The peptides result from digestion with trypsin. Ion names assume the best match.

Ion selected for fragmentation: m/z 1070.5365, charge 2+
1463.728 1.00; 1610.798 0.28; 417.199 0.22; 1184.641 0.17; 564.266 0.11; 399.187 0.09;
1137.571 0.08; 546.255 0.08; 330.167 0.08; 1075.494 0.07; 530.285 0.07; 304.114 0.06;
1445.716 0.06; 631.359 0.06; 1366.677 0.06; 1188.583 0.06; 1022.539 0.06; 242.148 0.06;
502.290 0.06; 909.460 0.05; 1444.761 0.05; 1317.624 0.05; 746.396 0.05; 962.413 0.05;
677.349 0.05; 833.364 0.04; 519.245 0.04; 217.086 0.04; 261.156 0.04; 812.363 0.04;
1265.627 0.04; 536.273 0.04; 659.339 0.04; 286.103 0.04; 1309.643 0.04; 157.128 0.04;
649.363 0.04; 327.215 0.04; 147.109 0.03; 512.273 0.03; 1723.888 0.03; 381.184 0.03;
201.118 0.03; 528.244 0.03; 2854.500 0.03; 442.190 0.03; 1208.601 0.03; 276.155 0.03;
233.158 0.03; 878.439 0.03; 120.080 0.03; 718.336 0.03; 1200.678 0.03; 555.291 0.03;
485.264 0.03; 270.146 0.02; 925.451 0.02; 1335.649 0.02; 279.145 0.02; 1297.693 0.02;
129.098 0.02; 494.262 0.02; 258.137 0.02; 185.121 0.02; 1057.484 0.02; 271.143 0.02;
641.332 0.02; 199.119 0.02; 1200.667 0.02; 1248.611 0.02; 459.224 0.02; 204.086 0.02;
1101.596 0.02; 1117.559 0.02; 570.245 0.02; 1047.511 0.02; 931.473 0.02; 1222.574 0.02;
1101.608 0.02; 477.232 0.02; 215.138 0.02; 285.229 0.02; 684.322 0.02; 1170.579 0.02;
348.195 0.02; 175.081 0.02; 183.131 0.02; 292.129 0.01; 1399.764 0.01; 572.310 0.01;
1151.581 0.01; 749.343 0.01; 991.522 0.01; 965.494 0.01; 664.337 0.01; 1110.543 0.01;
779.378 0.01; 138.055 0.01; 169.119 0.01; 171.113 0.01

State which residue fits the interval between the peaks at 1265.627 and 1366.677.
The gap comes to 101.050. The residue that fits is threonine (T), residue mass 101.048.

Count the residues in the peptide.
Number of residues: 18.

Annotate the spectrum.
1463.728 -> y12; 1610.798 -> y13; 417.199 -> b4; 399.187 -> b4-H2O; 1137.571 -> y9; 330.167 -> internal SEL; 530.285 -> b5; 304.114 -> internal SSE; 1445.716 -> y12-H2O; 631.359 -> y5; 1366.677 -> y11; 1022.539 -> y8; 502.290 -> a5; 909.460 -> y7; 746.396 -> y6; 677.349 -> b6; 1265.627 -> y10; 659.339 -> b6-H2O; 286.103 -> internal SSE-H2O; 512.273 -> b5-H2O; 1723.888 -> y14; 276.155 -> y2; 120.080 -> imm. F; 485.264 -> internal ELIE; 270.146 -> b3-H2O; 1248.611 -> y10-NH3; 477.232 -> internal SELF

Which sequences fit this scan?
ISSELFPTQDLYDELIEK - 99%